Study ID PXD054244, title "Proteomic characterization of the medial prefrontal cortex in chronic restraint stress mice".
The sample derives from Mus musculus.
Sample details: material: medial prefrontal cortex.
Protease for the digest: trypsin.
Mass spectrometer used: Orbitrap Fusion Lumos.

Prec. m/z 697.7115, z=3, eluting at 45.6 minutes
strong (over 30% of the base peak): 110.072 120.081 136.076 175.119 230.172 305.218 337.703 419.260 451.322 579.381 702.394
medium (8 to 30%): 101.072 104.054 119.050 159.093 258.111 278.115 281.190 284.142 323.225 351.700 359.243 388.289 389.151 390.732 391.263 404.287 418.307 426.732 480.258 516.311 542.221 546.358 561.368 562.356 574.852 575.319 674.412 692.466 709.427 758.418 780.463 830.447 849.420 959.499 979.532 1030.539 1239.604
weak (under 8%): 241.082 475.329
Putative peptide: (+304.21)-NPWQEYNYLQK(+304.21) (prob. 0.99)
Mods: a TMTpro tag on the N-terminus and a TMTpro tag on K11 | Explained intensity: 54% | Backbone bonds with an ion: 8 of 10 | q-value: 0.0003 | Protein: Conserved oligomeric Golgi complex subunit 7 (Cog7, Q3UM29) | Measured neutral mass: 2090.113 Da | Order not shown by the fragments: Y6-Y8
Fragment ions: 451.322: y1, 136.076: immonium Y, 419.260: b1, 305.218: cleaved tag, 579.381: y2, 702.394: b3, 959.499: b5, 562.356: y2-NH3, 516.311: b2, 692.466: y3, 830.447: b4, 101.072: immonium Q, 258.111: internal QE, 278.115: internal YN, 561.368: y2-H2O, 159.093: immonium W, 284.142: internal PW, 391.263: a1